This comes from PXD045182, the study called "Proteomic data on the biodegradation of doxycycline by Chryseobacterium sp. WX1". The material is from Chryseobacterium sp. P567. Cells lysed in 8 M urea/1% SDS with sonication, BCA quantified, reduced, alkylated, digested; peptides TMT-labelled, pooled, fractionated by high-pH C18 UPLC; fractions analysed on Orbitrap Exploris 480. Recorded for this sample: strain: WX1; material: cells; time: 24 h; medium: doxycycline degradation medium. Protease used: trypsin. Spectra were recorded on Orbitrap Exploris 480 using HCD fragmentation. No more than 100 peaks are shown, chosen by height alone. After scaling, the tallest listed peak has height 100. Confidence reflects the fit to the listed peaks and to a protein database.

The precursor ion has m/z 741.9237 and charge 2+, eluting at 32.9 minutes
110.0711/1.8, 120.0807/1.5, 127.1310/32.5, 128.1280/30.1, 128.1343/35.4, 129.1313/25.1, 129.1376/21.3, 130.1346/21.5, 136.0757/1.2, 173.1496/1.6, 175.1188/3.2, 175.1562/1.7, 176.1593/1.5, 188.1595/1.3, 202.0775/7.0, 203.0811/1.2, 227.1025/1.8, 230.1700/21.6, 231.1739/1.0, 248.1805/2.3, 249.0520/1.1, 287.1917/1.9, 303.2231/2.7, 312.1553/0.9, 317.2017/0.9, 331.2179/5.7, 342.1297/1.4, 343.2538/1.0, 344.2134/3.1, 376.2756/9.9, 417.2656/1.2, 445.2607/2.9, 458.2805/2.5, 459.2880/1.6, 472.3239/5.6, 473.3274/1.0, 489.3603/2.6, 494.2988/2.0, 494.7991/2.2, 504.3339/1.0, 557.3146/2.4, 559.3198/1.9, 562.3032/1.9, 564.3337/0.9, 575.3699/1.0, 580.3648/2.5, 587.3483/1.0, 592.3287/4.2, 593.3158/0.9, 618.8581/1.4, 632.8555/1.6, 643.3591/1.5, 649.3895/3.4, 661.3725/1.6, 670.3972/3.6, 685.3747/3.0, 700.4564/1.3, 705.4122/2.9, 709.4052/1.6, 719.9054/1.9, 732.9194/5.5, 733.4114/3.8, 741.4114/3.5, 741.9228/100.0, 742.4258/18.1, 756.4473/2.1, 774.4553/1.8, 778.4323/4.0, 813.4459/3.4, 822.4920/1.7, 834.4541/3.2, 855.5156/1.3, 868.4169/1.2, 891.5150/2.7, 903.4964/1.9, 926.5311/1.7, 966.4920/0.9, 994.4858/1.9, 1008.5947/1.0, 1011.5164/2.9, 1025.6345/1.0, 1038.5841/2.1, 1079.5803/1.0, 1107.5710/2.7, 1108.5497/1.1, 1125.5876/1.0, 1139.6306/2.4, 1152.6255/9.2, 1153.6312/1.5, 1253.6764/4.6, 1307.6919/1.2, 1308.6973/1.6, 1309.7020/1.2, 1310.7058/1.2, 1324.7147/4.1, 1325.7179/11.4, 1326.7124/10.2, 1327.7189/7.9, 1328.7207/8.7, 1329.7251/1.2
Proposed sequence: (tmt)-NTFIEC(cam)IK(tmt)
Conf.: confident
Competing matches: none close
Molecular formula: C61[13C]8H113N13[15N]2O18S | Monoisotopic mass: 1481.8318 Da | Precursor error: +0.7 ppm | Matched intensity: 68% | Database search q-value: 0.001 | Cleavage: one end was not made by the enzyme
Labelled peaks: 120.0807 = Imm-F | 127.1310 = reporter ion | 128.1280 = reporter ion | 128.1343 = reporter ion | 129.1313 = reporter ion | 129.1376 = reporter ion | 130.1346 = reporter ion | 230.1700 = whole tag | 231.1739 = whole tag 13C | 344.2134 = b1 | 376.2756 = y1 | 417.2656 = a2 | 445.2607 = b2 | 489.3603 = y2 | 564.3337 = a3 | 592.3287 = b3 | 649.3895 = y3 | 705.4122 = b4 | 732.9194 = prec-H2O^2+ | 733.4114 = prec-NH3^2+ | 741.9228 = prec^2+ | 742.4258 = prec^2+ 13C | 778.4323 = y4 | 834.4541 = b5 | 891.5150 = y5 | 966.4920 = a6 | 994.4858 = b6 | 1038.5841 = y6 | 1079.5803 = a7 | 1107.5710 = b7 | 1139.6306 = y7